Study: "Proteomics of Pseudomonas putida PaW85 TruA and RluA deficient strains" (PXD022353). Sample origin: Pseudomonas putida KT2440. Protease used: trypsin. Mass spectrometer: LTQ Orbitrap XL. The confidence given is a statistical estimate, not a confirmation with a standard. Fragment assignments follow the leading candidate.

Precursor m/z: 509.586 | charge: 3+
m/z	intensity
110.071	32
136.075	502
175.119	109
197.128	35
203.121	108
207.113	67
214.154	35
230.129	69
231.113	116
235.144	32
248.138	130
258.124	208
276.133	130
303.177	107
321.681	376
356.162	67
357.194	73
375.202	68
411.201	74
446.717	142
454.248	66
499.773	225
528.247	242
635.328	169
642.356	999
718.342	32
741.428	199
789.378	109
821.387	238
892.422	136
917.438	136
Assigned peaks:
ion	m/z
y1 +R	175.119
y7	821.387
y7²⁺	411.201
y8²⁺ +A	446.717
y9²⁺ +Y	528.247
b5	635.328
b8 +AGE	892.422
b3-NH3	356.162
b4-H2O	454.248
a2	214.154
immonium Y	136.075
Peptide: QLMVYAGESNMKR
Estimated confidence: highly likely
Other possibilities: none found
Modifications: none | Elemental formula: C64H107N19O20S2 | Calculated monoisotopic mass: 1525.7381 Da | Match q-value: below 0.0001 | Precursor neutral mass: 1525.736 Da | Stretches of unproven order: Q1-V4, G7-E8, S9-K12